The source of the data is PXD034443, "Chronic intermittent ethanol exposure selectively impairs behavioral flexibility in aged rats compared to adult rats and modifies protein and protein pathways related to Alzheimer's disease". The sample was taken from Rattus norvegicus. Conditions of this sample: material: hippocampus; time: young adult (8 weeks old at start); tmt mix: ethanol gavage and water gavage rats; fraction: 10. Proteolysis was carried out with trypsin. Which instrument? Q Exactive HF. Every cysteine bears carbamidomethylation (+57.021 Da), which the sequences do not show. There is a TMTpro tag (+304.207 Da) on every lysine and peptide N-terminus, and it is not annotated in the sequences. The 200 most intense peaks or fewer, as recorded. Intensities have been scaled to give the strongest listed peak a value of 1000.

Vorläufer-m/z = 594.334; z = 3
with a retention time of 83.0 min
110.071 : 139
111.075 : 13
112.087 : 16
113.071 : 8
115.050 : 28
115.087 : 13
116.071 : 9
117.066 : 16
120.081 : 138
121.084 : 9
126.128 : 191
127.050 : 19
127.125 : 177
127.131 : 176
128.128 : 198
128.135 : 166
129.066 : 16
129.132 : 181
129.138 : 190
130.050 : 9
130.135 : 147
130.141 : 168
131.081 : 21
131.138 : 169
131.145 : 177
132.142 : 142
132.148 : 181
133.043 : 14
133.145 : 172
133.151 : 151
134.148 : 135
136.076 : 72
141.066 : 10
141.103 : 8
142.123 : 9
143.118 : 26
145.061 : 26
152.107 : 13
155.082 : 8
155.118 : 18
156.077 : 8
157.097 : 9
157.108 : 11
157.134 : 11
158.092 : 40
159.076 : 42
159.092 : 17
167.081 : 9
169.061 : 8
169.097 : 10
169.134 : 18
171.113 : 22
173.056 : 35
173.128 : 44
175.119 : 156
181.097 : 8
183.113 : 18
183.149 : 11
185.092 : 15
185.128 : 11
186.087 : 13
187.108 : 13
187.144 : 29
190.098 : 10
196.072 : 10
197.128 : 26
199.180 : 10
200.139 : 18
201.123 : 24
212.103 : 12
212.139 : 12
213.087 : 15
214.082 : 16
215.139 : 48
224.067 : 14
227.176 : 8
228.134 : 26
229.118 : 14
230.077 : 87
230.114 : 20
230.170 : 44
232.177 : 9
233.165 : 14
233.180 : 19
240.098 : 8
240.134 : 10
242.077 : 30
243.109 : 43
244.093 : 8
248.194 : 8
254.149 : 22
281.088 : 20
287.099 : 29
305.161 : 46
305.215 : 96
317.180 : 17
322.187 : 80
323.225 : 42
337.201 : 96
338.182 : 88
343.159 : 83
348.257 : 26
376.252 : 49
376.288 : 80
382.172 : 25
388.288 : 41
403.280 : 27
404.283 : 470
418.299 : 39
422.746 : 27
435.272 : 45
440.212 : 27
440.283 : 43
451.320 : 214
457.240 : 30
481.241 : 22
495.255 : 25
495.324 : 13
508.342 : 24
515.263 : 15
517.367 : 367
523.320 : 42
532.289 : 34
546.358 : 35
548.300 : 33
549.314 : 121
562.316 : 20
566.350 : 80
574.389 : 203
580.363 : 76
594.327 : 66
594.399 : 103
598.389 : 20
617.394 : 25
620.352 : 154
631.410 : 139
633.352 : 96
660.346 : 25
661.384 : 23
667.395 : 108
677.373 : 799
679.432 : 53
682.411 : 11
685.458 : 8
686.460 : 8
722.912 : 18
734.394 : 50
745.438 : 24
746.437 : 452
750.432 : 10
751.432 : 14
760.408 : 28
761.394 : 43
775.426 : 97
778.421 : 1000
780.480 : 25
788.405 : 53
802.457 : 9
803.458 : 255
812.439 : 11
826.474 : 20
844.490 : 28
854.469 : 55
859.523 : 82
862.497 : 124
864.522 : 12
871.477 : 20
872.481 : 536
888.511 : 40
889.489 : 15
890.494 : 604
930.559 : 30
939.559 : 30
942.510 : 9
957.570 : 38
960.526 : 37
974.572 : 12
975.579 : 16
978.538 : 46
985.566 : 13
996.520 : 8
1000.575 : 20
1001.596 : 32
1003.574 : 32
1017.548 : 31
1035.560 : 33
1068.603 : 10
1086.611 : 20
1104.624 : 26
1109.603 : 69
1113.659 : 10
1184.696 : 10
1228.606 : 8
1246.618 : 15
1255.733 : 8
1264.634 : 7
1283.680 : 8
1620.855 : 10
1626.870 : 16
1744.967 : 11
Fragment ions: 112.087 immonium R-NH3; 115.050 internal-GG; 117.066 internal-GS-CO; 120.081 immonium F; 121.084 immonium F iso1; 126.128 reporter ion; 127.050 internal-GS-H2O; 127.125 reporter ion; 127.131 reporter ion; 128.128 reporter ion; 128.135 reporter ion; 129.066 internal-GA; 129.132 reporter ion; 129.138 reporter ion; 130.135 reporter ion; 130.141 reporter ion; 131.081 internal-TG-CO; 131.138 reporter ion; 131.145 reporter ion; 132.142 reporter ion; 132.148 reporter ion; 133.145 reporter ion; 133.151 reporter ion; 134.148 reporter ion; 141.066 internal-TG-H2O; 143.118 internal-IG-CO; 145.061 internal-GS; 157.108 y1-H2O+; 158.092 y1-NH3+; 159.076 internal-TG; 171.113 internal-IG; 173.056 internal-GD; 173.128 internal-SL-CO; 175.119 y1+; 183.113 internal-SL-H2O; 186.087 internal-AN; 187.144 internal-LT-CO; 197.128 internal-LT-H2O; 200.139 internal-NL-CO; 201.123 internal-SL; 212.103 internal-TGA-H2O; 215.139 internal-LT; 228.134 internal-NL; 230.077 internal-GGD; 230.114 internal-TGA; 243.109 internal-GAN; 287.099 internal-GGDG; 305.161 y2-NH3+; 305.215 intact tag; 322.187 y2+; 343.159 internal-IGGD; 376.288 a1+; 404.283 b1+; 435.272 y3+; 517.367 b2+; 532.289 y4-NH3+; 549.314 y4+; 574.389 b3+; 620.352 y5+; 631.410 b4+; 660.346 y6-NH3+; 677.373 y6+; 746.437 b5+; 760.408 y7-H2O+; 761.394 y7-NH3+; 778.421 y7+; 803.458 b6+; 862.497 a7+; 872.481 b7-H2O+; 890.494 b7+; 960.526 y9-H2O+; 975.579 a8+; 978.538 y9+; 985.566 b8-H2O+; 1003.574 b8+; 1017.548 y10-H2O+; 1035.560 y10+; 1086.611 b9-H2O+; 1104.624 b9+; 1246.618 y13-H2O+; 1264.634 y13+
Proposed peptide: VIGGDGSLTGANLFR
Estimated probability: 70%
Other possibilities: VIGGDGSLTGANIFR (25%)
Leucine and isoleucine cannot be told apart here.
Precursor neutral mass: 1779.980 Da